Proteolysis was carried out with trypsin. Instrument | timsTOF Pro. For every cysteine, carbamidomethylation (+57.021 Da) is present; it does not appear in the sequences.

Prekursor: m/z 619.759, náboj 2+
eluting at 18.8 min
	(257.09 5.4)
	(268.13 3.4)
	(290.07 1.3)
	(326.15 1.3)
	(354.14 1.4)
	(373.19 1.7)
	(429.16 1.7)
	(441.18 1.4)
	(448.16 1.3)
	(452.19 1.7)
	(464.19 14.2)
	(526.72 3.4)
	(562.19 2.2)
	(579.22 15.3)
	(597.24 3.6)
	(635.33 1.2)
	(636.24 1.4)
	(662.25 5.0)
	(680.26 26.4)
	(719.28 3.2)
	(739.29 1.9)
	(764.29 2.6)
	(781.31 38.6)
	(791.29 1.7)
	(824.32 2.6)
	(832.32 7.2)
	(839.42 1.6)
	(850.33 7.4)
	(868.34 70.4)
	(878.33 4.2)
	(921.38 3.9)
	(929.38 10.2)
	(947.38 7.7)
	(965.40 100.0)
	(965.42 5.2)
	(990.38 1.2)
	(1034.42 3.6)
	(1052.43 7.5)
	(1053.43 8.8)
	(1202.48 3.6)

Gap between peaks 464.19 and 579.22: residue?
It works out to 115.03, which fits aspartate (D) (residue mass 115.03).

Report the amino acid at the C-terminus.
Arginine [R].

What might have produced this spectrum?
  WSPSTTDCER - 0.99

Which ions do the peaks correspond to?
464.19: y(3)+
526.72: y(9)++
562.19: y(4)-NH3+
579.22: y(4)+
662.25: int PSTTDC
680.26: y(5)+
764.29: y(6)-NH3+
781.31: y(6)+
850.33: y(7)-H2O+
868.34: y(7)+
947.38: y(8)-H2O+
965.40: y(8)+
1034.42: y(9)-H2O+
1052.43: y(9)+
1053.43: y(9)+ isotope

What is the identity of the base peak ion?
m/z 965.40 is y(8)+: the last 8 residues (PSTTDCER), charge 1+.